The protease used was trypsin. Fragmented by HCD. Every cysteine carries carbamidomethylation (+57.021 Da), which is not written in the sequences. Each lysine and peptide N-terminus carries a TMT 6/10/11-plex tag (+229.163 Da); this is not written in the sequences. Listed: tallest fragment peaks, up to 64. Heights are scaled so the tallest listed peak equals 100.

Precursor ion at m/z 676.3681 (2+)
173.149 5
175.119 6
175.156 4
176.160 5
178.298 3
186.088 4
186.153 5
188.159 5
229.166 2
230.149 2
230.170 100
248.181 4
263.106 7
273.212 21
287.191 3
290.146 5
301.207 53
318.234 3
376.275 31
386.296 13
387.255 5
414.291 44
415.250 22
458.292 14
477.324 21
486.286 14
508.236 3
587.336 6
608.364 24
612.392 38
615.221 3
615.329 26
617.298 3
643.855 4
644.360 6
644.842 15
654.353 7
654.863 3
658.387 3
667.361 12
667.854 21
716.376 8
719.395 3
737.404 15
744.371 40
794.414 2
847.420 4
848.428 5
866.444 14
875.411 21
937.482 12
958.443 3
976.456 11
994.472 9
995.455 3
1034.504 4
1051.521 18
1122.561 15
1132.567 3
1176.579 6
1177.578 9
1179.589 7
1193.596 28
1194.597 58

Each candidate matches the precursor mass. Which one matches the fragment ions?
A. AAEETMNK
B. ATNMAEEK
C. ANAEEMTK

(C)
b and y ions matched: 4 for A, 5 for B and 14 for C.

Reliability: confident
Peak identities:
| m/z | ion |
|---|---|
| 376.275 | y1 |
| 477.324 | y2 |
| 608.364 | y3 |
| 737.404 | y4 |
| 866.444 | y5 |
| 937.482 | y6 |
| 1051.521 | y7 |
| 301.207 | b1 |
| 415.250 | b2 |
| 486.286 | b3 |
| 615.329 | b4 |
| 744.371 | b5 |
| 875.411 | b6 |
| 976.456 | b7 |
| 719.395 | y4-H2O |
| 848.428 | y5-H2O |
| 1034.504 | y7-NH3 |
| 958.443 | b7-H2O |
| 273.212 | a1 |
| 387.255 | a2 |
| 458.292 | a3 |
| 587.336 | a4 |
| 716.376 | a5 |
| 847.420 | a6 |
| 667.361 | p-H2O 2+ |
| 667.854 | p-NH3 2+ |
| 186.088 | NA internal |
| 230.170 | whole tag |